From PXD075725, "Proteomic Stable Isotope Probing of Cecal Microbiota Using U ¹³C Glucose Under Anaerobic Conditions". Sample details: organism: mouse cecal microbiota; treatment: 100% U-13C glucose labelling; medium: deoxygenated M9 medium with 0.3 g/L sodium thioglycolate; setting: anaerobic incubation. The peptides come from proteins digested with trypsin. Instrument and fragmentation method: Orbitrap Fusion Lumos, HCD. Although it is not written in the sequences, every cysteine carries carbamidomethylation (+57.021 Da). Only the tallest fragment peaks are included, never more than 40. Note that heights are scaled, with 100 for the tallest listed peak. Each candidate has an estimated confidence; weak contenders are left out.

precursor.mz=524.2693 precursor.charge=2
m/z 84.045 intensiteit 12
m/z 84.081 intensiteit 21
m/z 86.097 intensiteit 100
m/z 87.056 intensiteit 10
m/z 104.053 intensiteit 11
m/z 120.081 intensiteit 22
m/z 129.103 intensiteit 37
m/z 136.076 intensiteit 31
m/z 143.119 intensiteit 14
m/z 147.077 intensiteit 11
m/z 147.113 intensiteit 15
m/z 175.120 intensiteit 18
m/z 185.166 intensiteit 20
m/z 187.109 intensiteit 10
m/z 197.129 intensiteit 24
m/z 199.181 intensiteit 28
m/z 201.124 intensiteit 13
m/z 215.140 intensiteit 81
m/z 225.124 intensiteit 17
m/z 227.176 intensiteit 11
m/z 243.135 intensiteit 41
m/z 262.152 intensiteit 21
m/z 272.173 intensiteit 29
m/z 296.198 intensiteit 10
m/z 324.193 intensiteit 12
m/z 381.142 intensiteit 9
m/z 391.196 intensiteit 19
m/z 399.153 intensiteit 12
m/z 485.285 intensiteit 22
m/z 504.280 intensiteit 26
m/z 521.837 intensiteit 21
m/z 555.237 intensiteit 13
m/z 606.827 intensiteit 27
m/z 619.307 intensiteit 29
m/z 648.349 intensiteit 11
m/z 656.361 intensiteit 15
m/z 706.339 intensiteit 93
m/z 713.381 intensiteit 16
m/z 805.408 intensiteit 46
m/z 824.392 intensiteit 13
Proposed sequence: ELVSDIESR
Reliability: very strong
Modifications: none | Formula: C43H74N12O18 | Theoretical neutral mass: 1046.5244 Da | Intensity explained: 53% | Bond coverage: 7 of 8 | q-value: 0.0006 | Neutral mass: 1046.524 Da | Residues the ladder does not order: E1-L2
Annotated peaks: immonium L/I (86.097), y6 (706.339), a2 (215.140), y7 (805.408), b2 (243.135), y5 (619.307), y4 (504.280), y2 (262.152), y3 (391.196), y1 (175.120), b2-H2O (225.124), b3-H2O (324.193), immonium E-H2O (84.045), VS internal (187.109)